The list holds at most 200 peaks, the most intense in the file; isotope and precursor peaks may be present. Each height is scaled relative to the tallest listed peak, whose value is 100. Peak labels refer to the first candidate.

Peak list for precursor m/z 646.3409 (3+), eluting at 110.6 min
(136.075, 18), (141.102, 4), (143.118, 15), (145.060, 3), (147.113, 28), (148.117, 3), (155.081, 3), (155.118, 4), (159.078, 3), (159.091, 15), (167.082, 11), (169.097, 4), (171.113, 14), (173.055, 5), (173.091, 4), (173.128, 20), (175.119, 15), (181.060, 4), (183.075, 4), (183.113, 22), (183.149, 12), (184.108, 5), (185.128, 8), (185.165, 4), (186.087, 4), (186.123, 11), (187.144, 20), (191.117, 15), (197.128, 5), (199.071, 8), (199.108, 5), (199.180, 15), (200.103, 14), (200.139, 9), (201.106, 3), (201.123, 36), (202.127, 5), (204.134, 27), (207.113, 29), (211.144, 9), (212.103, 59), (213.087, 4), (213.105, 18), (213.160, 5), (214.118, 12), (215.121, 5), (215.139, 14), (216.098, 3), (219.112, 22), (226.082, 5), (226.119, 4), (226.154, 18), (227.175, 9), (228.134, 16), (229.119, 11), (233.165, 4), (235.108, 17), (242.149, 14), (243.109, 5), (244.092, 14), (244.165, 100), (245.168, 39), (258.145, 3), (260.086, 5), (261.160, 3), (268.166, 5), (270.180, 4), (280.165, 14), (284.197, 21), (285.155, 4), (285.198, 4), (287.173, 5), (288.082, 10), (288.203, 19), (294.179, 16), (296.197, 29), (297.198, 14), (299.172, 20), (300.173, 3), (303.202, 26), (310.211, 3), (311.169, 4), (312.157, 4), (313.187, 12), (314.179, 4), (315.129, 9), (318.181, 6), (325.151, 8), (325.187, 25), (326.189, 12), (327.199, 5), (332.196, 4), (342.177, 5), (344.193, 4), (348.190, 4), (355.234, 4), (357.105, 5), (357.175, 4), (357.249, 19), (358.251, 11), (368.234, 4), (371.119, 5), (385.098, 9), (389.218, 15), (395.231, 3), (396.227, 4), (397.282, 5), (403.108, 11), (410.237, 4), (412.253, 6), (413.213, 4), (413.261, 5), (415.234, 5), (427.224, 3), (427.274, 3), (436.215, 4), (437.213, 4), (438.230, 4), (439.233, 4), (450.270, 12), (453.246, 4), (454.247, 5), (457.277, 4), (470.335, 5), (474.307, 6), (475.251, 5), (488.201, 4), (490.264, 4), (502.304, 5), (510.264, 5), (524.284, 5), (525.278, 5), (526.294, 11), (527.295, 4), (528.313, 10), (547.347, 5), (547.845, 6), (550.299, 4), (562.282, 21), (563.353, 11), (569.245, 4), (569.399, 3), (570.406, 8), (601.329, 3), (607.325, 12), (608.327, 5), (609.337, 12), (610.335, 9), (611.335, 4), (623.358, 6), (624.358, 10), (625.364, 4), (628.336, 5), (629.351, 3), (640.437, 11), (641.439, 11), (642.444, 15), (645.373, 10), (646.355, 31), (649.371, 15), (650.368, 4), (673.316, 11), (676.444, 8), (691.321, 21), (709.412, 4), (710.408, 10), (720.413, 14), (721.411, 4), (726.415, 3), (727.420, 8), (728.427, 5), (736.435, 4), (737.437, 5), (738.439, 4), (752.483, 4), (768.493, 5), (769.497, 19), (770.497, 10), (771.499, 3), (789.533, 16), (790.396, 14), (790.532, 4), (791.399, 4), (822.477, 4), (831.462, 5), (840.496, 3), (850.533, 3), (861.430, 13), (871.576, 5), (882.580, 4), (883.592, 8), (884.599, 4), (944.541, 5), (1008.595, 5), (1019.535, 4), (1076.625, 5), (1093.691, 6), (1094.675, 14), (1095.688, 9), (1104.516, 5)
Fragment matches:
m/z 147.113: y1 +K
m/z 204.134: y2 +G
m/z 303.202: y3 +V
m/z 475.251: y5 +GD
m/z 562.282: y6 +S
m/z 691.321: y7 +E
m/z 790.396: y8 +V
m/z 861.430: y9 +A
m/z 1104.516: y11 +NE
m/z 219.112: b2 +FA
m/z 332.196: b3 +L
m/z 389.218: b4 +G
m/z 502.304: b5 +I
m/z 649.371: b6 +F
m/z 720.413: b7 +A
m/z 186.123: y2-H2O
m/z 673.316: y7-H2O
m/z 191.117: a2
m/z 474.307: a5
m/z 148.117: y1 isotope
m/z 650.368: b6 isotope
m/z 721.411: b7 isotope
m/z 791.399: y8 isotope
Top candidate: FALGIFAINEAVESGDVGK - 0.99
Mods: none
Elemental formula: C88H137N21O28
Monoisotopic mass: 1935.9942 Da
Mass error: +3.4 ppm
Bond coverage: 15 of 18
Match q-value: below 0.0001
Source protein: Ras GTPase-activating-like protein IQGAP1 (IQGAP1, P46940)
Position in protein: 623-641
Species: Homo sapiens

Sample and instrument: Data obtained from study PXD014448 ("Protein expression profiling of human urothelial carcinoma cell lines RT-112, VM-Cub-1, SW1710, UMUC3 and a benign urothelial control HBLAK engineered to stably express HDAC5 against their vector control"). Derived from Homo sapiens. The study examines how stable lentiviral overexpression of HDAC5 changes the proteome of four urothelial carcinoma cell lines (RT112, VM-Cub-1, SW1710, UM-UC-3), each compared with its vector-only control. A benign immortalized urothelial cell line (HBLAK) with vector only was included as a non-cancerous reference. Cells lysed in urea/thiourea/CHAPS buffer, proteins stacked in acrylamide gel, in-gel trypsin digestion; label-free LC-MS on Ultimate 3000 RSLC with 2 h gradient and Q Exactive Plus, data-dependent top10; MaxQuant LFQ. Conditions of this sample: strain: UM-UC-3; material: cultured cells; genotype: HDAC5 overexpression (lentiviral); health: urothelial carcinoma; medium: DMEM GlutaMAX with 10% fetal calf serum. Digestion protease: trypsin. Precursor fragmentation: HCD.